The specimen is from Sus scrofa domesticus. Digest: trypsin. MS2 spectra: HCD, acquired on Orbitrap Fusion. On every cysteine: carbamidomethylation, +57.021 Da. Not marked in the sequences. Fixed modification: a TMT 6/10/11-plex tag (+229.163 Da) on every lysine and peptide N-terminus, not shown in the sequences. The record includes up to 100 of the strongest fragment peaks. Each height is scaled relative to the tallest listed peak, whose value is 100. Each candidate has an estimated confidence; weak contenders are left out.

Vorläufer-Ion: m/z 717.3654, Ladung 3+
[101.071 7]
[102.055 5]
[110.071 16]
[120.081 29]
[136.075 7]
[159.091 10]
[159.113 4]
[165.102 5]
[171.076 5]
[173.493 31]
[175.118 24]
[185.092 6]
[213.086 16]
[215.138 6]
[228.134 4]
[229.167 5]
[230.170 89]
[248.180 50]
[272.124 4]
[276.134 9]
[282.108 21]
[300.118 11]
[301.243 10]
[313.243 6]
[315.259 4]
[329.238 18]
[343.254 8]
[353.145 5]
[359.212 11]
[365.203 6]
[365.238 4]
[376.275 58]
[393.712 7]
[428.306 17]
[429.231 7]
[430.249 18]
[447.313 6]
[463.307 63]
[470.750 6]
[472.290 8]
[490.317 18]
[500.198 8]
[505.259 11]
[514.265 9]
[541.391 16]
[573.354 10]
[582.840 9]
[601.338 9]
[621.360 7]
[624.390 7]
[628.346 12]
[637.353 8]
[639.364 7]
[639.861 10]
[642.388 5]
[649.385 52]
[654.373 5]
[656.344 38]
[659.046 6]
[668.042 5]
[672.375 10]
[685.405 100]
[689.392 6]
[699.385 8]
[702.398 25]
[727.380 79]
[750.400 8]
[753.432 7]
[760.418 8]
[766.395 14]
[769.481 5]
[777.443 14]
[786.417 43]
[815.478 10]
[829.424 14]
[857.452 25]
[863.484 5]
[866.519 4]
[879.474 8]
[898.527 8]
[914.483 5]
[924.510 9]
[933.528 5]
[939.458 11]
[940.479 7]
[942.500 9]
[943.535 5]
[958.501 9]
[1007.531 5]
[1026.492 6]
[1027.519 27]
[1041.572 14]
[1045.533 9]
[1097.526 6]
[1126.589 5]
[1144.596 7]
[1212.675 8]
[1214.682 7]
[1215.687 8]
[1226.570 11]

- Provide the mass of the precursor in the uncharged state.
  Result 2149.074 Da; calc: (m/z − 1.00728) × 3.

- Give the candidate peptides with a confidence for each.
  EAPEAPDSAEFQWSK, 0.99

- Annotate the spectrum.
  101.07 -> Q immonium; 102.06 -> E immonium; 120.08 -> F immonium; 159.09 -> W immonium; 230.17 -> tag ion; 282.11 -> internal PDS-H2O; 300.12 -> internal PDS; 359.21 -> b1+; 376.28 -> y1+; 430.25 -> b2+; 463.31 -> y2+; 500.20 -> internal PDSAE; 628.35 -> a4+; 649.39 -> y3+; 656.34 -> b4+; 699.39 -> a5+; 727.38 -> b5+; 760.42 -> y4-NH3+; 777.44 -> y4+; 924.51 -> y5+; 939.46 -> b7+; 1026.49 -> b8+; 1097.53 -> b9+; 1226.57 -> b10+

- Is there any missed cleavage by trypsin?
  None present.

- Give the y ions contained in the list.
  y1, y2, y3, y4 and y5.

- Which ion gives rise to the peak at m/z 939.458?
  It is b7+ at m/z 939.458: the first 7 residues (EAPEAPD), charge 1+.

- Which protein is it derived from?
  Myomesin-3 (MYOM3, A0A4X1VZ22), residues 1080 to 1094.